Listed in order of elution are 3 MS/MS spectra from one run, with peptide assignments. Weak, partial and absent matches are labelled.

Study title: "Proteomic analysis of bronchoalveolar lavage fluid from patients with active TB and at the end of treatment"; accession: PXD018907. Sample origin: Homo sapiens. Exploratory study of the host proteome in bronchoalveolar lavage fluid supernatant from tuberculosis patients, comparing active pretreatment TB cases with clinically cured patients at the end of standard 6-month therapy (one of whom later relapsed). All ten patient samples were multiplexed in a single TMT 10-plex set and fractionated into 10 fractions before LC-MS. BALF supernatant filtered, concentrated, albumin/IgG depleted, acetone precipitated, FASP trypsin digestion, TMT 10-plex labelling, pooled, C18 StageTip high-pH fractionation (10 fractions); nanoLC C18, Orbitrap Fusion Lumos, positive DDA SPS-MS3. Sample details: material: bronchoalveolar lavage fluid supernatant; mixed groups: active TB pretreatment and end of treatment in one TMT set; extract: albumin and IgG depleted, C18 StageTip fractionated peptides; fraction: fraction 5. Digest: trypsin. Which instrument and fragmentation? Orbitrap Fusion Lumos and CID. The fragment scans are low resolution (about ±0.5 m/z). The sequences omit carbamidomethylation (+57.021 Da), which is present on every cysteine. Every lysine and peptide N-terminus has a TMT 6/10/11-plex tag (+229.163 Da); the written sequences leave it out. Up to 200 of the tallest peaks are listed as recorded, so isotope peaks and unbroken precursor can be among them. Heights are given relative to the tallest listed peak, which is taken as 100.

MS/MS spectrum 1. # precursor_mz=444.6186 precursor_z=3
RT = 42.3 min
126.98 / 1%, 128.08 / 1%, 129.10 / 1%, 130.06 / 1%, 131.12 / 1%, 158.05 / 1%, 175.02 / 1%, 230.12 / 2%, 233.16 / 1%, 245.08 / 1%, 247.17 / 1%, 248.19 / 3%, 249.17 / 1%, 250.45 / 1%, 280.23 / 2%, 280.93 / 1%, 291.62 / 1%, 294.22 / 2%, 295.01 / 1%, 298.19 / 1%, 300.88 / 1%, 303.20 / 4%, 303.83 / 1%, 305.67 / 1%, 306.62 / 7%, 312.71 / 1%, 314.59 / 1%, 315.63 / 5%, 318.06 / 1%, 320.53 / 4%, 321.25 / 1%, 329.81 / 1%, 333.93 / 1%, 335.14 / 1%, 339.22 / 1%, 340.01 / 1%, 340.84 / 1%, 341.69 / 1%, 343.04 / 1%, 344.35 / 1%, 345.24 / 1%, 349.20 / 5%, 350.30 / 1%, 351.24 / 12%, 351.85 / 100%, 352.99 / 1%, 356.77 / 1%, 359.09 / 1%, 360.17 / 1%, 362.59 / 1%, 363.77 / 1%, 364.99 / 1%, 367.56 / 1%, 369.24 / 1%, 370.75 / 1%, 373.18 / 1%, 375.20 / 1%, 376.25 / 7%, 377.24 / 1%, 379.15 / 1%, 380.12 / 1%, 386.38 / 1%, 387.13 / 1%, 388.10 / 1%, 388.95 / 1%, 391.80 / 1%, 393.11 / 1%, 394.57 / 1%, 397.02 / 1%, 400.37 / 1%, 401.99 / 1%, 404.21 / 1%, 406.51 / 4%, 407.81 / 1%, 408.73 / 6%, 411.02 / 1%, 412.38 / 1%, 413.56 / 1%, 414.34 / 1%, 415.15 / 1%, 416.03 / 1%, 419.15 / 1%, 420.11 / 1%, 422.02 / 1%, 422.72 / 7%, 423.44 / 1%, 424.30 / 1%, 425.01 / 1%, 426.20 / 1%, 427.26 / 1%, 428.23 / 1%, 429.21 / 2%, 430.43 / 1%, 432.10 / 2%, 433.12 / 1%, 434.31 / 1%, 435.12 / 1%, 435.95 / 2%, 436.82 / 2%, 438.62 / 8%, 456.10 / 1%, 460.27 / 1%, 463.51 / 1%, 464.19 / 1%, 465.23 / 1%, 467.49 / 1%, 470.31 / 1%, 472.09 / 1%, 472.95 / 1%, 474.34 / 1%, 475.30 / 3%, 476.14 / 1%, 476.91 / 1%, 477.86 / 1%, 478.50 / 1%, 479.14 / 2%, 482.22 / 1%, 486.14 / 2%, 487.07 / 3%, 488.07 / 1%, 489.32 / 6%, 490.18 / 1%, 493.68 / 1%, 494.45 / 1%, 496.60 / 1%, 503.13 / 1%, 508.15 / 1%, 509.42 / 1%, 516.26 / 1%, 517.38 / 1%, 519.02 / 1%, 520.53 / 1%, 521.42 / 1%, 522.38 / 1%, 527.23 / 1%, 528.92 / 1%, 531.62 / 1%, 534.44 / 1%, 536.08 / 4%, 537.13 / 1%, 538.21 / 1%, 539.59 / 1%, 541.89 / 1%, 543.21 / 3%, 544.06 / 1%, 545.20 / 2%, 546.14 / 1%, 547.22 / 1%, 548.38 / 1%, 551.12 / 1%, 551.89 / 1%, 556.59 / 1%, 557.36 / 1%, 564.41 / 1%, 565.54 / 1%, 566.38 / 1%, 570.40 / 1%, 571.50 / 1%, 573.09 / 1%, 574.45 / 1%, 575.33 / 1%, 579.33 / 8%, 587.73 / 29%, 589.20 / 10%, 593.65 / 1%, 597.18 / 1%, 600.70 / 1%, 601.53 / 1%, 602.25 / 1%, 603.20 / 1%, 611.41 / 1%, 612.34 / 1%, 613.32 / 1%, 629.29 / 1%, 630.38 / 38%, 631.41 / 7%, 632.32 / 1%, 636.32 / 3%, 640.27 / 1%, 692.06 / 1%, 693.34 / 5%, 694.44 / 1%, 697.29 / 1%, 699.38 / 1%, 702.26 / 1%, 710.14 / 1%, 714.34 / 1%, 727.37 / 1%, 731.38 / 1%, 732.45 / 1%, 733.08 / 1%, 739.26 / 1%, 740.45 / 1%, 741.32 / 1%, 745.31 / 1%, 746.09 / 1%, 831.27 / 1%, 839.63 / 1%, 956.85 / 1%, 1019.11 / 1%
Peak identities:
| m/z | ion |
|---|---|
| 315.63 | y6 2+ |
| 351.85 | b2 2+ |
| 438.62 | parent-H2O 3+ |
| 536.08 | b6 2+ |
| 579.33 | b7 2+ |
| 587.73 | b1 |
| 630.38 | y6 |
| 631.41 | y6 iso1 |
Best match: KN[Deamidated]GIVVSR (0.80)

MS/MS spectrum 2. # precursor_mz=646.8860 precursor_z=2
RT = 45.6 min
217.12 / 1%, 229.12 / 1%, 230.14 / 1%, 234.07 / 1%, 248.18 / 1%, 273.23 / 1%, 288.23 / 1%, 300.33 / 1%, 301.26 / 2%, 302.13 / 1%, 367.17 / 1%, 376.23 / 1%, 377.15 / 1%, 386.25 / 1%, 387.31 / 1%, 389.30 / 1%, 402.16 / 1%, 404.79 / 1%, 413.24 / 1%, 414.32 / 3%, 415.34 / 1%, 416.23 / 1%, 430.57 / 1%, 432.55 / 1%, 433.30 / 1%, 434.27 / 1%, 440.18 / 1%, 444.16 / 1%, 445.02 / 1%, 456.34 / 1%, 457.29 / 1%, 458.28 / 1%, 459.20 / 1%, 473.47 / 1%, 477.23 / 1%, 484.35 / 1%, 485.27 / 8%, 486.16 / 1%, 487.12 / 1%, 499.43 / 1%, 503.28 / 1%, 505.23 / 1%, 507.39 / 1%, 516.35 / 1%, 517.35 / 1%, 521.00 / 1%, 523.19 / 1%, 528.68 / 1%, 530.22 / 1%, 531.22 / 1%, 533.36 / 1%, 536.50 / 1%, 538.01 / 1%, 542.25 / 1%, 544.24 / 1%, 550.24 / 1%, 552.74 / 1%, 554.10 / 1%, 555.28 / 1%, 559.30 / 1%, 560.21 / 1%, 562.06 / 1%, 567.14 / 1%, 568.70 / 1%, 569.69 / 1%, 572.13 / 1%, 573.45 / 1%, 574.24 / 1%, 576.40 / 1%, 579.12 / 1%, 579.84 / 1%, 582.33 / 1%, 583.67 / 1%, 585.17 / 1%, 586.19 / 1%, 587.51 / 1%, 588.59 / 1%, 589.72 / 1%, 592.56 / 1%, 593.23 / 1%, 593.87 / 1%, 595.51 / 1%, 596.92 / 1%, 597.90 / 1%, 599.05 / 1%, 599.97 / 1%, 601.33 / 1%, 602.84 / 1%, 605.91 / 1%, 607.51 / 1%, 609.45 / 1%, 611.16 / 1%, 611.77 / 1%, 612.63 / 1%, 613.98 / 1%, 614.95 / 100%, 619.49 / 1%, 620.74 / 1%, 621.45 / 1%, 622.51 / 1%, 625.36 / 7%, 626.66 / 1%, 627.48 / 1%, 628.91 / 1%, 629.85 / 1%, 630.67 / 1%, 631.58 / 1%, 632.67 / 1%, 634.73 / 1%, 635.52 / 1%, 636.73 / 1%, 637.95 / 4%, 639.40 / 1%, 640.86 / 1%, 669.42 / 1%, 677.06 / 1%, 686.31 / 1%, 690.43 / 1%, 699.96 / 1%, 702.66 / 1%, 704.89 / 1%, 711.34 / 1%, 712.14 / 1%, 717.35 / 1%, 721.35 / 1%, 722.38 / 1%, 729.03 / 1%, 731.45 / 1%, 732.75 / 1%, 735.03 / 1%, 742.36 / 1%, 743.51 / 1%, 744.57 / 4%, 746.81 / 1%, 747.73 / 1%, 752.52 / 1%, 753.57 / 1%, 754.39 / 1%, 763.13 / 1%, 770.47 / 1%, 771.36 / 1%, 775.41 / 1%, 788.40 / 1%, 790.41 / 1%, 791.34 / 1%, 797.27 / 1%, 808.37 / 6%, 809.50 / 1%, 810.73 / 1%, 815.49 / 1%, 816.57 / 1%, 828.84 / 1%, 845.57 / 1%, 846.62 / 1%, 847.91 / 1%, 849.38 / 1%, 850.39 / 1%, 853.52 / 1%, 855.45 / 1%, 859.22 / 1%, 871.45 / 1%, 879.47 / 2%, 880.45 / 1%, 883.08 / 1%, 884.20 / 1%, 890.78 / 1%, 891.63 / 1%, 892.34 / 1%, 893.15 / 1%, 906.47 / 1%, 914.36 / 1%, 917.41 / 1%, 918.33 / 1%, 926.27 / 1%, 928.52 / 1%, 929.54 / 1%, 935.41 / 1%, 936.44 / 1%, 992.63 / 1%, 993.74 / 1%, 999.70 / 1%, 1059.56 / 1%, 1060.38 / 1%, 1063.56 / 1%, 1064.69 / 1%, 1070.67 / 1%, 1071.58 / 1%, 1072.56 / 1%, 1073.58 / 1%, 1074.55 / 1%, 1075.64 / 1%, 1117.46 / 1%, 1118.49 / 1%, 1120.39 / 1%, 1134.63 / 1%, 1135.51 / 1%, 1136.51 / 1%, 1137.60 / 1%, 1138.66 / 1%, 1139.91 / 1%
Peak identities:
| m/z | ion |
|---|---|
| 414.32 | b2 |
| 415.34 | b2 iso1 |
| 485.27 | b3 |
| 486.16 | b3 iso1 |
| 637.95 | parent-H2O 2+ |
| 808.37 | y5 |
| 809.50 | y5 iso1 |
Best match: ALAPSTM[Oxidation]K (0.85)
Modifications: oxidation on M7
Chemical formula: C51[13C]8H103N11[15N]2O16S
Intensity explained: 13%
Bonds covered: 2 of 7
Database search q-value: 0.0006
Residues whose order the peaks leave open: A1-L2, P4-K8

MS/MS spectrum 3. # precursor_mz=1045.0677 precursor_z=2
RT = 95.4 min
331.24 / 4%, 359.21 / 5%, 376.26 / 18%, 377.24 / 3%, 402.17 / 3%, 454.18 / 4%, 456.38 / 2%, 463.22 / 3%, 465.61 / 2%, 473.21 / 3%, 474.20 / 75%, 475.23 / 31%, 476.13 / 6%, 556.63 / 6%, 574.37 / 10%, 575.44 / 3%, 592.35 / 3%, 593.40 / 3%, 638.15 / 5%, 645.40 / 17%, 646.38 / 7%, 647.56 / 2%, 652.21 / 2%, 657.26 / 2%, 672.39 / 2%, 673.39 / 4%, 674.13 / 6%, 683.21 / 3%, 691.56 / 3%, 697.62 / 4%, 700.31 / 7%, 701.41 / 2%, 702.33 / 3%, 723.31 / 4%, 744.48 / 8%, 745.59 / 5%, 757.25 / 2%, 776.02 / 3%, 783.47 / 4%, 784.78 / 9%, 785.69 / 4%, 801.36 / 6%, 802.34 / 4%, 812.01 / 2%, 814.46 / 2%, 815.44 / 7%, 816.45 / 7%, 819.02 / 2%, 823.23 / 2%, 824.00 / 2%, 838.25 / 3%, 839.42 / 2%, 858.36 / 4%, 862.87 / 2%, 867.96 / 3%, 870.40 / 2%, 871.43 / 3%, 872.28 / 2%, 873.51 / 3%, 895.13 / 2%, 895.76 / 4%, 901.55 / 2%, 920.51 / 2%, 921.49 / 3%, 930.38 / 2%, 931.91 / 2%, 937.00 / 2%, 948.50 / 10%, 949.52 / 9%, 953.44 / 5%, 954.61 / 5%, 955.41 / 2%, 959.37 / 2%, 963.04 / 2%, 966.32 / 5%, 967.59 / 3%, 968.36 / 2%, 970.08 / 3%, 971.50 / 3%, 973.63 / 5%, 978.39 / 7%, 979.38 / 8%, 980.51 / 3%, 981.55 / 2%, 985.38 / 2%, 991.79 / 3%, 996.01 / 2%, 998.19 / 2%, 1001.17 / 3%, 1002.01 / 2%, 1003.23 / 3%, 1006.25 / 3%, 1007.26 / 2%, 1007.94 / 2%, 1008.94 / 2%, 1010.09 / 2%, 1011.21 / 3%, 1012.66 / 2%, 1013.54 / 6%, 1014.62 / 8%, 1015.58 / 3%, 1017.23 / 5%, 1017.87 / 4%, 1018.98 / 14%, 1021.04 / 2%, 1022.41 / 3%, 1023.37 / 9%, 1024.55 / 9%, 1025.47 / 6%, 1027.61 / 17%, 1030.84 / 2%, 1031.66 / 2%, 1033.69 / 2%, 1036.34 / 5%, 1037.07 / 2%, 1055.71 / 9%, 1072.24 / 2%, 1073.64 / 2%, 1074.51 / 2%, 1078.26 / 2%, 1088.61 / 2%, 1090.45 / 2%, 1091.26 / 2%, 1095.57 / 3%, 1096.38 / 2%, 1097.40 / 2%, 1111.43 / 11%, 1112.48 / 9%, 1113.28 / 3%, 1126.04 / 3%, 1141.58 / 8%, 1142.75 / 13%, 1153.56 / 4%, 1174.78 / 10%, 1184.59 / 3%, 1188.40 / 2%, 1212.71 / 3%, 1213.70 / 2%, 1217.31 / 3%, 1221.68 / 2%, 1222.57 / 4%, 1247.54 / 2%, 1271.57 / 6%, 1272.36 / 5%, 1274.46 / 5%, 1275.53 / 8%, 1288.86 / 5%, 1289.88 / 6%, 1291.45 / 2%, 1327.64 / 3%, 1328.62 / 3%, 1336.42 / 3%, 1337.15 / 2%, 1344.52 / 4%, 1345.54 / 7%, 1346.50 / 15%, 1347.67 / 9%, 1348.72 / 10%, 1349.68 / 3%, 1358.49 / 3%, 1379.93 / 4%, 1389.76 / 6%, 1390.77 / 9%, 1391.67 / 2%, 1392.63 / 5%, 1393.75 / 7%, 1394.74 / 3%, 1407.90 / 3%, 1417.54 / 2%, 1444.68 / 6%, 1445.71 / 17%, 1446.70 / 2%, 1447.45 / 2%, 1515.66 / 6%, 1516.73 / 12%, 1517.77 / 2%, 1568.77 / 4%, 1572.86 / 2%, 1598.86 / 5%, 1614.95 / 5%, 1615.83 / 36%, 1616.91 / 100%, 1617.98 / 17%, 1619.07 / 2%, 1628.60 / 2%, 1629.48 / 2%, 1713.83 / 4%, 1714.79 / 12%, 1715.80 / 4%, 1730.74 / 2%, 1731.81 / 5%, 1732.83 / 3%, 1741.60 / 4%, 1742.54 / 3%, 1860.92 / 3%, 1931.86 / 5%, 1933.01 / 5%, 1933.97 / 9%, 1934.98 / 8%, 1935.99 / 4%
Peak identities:
| m/z | ion |
|---|---|
| 331.24 | a1 |
| 376.26 | y1 |
| 377.24 | y1 iso1 |
| 474.20 | b2 |
| 574.37 | y3 |
| 575.44 | y3 iso1 |
| 645.40 | y4 |
| 646.38 | y4 iso1 |
| 683.21 | b4-NH3 |
| 700.31 | b4 |
| 701.41 | b4 iso1 |
| 744.48 | y5 |
| 801.36 | b5 |
| 802.34 | b5 iso1 |
| 815.44 | y6 |
| 920.51 | a6 |
| 930.38 | b6-H2O |
| 948.50 | b6 |
| 1111.43 | b7 |
| 1112.48 | b7 iso1 |
| 1141.58 | y8 |
| 1274.46 | b8 |
| 1327.64 | b9-H2O |
| 1328.62 | b9-NH3 |
| 1345.54 | b9 |
| 1389.76 | y10 |
| 1444.68 | b10 |
| 1515.66 | b11 |
| 1598.86 | y12-NH3 |
| 1615.83 | y12 |
Best match: EDPQ[Deamidated]TFYYAVAVVK (0.95)
Modifications: deamidation on Q4
Chemical formula: C93[13C]8H151N17[15N]2O28
Intensity explained: 26%
Bonds covered: 10 of 13
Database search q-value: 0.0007
Residues whose order the peaks leave open: E1-D2, P3-Q4